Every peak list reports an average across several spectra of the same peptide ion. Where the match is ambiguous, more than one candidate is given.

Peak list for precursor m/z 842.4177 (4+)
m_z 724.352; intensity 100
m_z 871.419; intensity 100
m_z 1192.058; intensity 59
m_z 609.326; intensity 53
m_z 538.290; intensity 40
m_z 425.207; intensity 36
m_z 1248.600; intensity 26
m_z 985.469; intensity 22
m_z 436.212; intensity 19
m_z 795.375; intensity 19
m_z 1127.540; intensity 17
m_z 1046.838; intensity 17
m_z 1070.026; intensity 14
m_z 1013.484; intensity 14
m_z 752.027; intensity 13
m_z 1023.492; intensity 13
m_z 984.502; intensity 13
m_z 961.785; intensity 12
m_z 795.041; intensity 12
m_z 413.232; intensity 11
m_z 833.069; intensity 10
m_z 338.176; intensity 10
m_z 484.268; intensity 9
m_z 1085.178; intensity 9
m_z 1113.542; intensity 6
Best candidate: LDALAGSHPIEVDINHVDEIDEIFDAISYR
Reliability: 0.90
Other possibilities: -
Matched intensity: 97%
Backbone bonds with an ion: 14 of 29
Order not shown by the fragments: A3-L4, G6-E19, Y29-R30
Identified fragments: 338.176 [y2], 413.232 [b4], 425.207 [y3], 436.212 [y7(2+)], 484.268 [b5], 538.290 [y4], 609.326 [y5], 724.352 [y6], 752.027 [b21(3+)], 795.041 [b22(3+)], 795.375 [b22(3+) iso1], 871.419 [y7], 961.785 [y25(3+)], 984.502 [y8], 985.469 [y26(3+)], 1013.484 [b19(2+)], 1046.838 [y28(3+)], 1070.026 [b20(2+)], 1085.178 [y29(3+)], 1113.542 [y9], 1127.540 [b21(2+)], 1192.058 [b22(2+)], 1248.600 [b23(2+)]

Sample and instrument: Biological source: Zea mays. Fragmentation = CID.